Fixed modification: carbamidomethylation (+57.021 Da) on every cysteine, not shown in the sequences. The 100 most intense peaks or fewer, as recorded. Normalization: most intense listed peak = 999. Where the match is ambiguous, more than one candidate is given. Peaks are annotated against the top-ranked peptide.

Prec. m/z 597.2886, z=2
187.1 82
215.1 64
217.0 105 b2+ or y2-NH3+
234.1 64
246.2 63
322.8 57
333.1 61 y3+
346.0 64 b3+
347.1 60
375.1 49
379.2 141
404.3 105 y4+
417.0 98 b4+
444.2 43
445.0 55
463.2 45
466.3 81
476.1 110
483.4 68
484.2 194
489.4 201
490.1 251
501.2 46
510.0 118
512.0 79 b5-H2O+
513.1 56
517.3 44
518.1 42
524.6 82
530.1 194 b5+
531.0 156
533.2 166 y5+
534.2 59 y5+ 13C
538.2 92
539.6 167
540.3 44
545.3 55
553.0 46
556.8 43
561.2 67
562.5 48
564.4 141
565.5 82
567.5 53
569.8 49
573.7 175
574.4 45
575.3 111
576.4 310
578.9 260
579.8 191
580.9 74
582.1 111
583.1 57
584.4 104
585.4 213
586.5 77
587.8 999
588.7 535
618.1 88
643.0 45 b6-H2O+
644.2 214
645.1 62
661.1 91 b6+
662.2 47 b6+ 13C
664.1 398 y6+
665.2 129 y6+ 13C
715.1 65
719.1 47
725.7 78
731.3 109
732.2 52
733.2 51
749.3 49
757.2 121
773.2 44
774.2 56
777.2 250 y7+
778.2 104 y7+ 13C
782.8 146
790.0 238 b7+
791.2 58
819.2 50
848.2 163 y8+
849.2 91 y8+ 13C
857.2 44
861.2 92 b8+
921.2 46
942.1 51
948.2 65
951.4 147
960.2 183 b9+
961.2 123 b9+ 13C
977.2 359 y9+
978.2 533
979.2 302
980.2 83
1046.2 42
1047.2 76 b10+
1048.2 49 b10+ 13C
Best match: SEEALMEAVSK - near certain, 99%
Calculated monoisotopic mass: 1192.5646 Da
Precursor mass error: -1.6 ppm
Matched intensity: 27%
Bonds covered: 9 of 10
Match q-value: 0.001
Organism: Ceratopteris richardii
Measured neutral mass: 1192.563 Da
Order not shown by the fragments: S1-E2

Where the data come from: Source species: Ceratopteris richardii. The sample: run type: fraction series; material: frond extract; extract: native extract, size exclusion chromatography. Proteins were cut into peptides with trypsin. Instrument for these spectra: Orbitrap Fusion. Low-resolution MS/MS; allow 0.5 m/z on fragment masses.